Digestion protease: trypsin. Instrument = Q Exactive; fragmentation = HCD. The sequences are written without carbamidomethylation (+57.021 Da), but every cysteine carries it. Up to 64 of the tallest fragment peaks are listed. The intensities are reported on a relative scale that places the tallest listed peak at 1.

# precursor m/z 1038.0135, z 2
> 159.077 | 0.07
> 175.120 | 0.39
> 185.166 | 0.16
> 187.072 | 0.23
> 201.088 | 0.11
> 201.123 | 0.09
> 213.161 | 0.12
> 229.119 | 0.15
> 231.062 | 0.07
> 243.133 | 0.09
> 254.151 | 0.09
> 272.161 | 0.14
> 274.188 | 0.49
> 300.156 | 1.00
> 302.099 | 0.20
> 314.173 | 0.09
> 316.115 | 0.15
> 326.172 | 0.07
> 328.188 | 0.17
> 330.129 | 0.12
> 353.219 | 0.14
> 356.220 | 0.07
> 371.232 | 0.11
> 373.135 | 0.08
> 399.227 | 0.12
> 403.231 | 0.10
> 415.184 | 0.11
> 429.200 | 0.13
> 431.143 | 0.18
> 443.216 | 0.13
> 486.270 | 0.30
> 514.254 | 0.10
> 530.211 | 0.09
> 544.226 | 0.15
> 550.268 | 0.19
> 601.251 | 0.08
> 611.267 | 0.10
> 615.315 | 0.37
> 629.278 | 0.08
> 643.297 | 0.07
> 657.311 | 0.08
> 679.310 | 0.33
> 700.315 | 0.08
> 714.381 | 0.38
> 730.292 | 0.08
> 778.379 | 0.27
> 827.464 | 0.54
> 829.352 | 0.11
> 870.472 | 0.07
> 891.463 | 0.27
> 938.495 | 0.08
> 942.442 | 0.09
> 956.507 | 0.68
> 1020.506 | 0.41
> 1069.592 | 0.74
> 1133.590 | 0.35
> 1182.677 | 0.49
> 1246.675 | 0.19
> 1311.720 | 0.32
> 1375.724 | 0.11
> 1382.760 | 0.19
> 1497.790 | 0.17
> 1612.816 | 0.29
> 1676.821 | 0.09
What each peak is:
175.12: y1
274.19: y2
403.23: y3
550.27: y4
679.31: y5
778.38: y6
891.46: y7
1020.51: y8
1133.59: y9
1246.68: y10
1375.72: y11
1676.82: y14
187.07: b2
300.16: b3
399.23: b4
514.25: b5
629.28: b6
700.32: b7
829.35: b8
942.44: b9
486.27: y4-CH4SO
615.32: y5-CH4SO
714.38: y6-CH4SO
827.46: y7-CH4SO
956.51: y8-CH4SO
1069.59: y9-CH4SO
1182.68: y10-CH4SO
1311.72: y11-CH4SO
1382.76: y12-CH4SO
1497.79: y13-CH4SO
1612.82: y14-CH4SO
611.27: b6-H2O
159.08: a2
272.16: a3
371.23: a4
185.17: int. LV-CO
201.09: int. AE
201.12: int. DL-CO
213.16: int. LV
229.12: int. DL
231.06: int. DD
243.13: int. EL
302.10: int. DDA
314.17: int. AEL
316.12: int. DAE
328.19: int. DLV
330.13: int. VDD
356.22: int. ELL
429.20: int. DAEL
431.14: int. DDAE
443.22: int. DLVD
Best hit: ADLVDDAELLELVEM[+15.9949]EVR - almost certain, 99%
Precursor error: -0.7 ppm | Intensity explained: 91% | Bond coverage: 16 of 17 | Residues whose order the peaks leave open: A1-D2